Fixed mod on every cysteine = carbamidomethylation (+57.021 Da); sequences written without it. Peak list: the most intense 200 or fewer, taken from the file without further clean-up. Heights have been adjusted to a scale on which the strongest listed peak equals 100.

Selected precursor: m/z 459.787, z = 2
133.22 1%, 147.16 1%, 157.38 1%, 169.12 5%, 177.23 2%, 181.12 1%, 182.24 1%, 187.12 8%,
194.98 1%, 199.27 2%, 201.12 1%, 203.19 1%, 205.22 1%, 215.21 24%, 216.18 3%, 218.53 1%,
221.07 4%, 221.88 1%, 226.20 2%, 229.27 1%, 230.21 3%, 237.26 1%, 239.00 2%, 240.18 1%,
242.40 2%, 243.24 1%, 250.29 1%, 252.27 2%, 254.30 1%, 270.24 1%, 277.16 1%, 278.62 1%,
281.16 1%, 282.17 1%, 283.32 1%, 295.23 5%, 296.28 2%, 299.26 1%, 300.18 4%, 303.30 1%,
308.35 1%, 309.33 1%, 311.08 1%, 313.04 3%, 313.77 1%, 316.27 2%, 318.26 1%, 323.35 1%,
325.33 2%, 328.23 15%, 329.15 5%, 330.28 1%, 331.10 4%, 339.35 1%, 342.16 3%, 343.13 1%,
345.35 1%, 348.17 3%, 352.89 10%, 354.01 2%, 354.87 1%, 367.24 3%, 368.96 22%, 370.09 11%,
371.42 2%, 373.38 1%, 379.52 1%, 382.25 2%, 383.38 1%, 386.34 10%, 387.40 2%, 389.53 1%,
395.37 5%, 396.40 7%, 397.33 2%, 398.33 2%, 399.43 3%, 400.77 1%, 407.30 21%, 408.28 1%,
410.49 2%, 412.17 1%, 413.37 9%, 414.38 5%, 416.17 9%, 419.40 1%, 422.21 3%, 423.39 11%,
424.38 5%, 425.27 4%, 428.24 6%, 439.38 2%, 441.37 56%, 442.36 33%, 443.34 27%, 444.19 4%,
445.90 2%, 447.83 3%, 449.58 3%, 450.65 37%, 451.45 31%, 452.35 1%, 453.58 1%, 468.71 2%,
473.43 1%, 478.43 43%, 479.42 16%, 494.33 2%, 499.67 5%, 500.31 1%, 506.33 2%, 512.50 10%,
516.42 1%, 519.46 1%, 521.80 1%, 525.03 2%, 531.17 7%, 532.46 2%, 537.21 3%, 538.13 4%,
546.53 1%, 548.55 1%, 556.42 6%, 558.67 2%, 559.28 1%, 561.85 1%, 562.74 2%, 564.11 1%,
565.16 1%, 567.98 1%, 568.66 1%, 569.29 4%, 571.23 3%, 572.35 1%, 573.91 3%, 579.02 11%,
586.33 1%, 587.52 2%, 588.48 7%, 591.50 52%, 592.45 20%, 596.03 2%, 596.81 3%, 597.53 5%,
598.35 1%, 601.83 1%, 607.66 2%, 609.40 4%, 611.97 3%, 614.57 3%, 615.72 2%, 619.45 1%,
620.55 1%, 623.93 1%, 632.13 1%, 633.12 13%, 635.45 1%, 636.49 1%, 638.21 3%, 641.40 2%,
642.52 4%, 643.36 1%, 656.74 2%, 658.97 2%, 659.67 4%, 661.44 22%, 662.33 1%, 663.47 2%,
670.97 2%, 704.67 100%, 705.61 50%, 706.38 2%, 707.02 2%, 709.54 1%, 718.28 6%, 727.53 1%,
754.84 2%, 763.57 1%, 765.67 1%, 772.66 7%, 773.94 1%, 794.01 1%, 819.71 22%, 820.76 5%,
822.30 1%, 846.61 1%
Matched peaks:
407.30	y3 +FLK
478.43	y4 +A
591.50	y5 +I
704.67	y6 +L
352.89	y6 2+
819.71	y7 +D
215.21	b2 +VD
328.23	b3 +L
441.37	b4 +I
512.50	b5 +A
772.66	b7 +FL
423.39	b4-H2O
494.33	b5-H2O
187.12	a2
413.37	a4
450.65	p-H2O 2+
408.28	y3 M+1
479.42	y4 M+1
592.45	y5 M+1
705.61	y6 M+1
820.76	y7 M+1
Putative IDs:
1. VDLIAFLK (prob. 90%)
2. ITLLAM(ox)LK (prob. 10%)
More than one sequence is compatible with the scan.
Molecular formula: C45H75N9O11; Share of listed intensity explained: 51%; Bonds covered: 6 of 7; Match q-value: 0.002; Protein match: Cytochrome c domain-containing protein (SELMODRAFT_130669, D8T2Y2); Organism: Selaginella moellendorffii

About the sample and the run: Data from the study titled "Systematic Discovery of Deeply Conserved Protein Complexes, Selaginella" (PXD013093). Taxon: Selaginella moellendorffii. Recorded for this sample: run type: fraction series; material: green tissue; extract: native protein extract, size exclusion chromatography; fraction: SEC fraction 30. The protein sample was treated with trypsin for digestion. The experiment used Orbitrap Fusion Lumos as its mass spectrometer. MS2 resolution: low (0.5 m/z tolerance).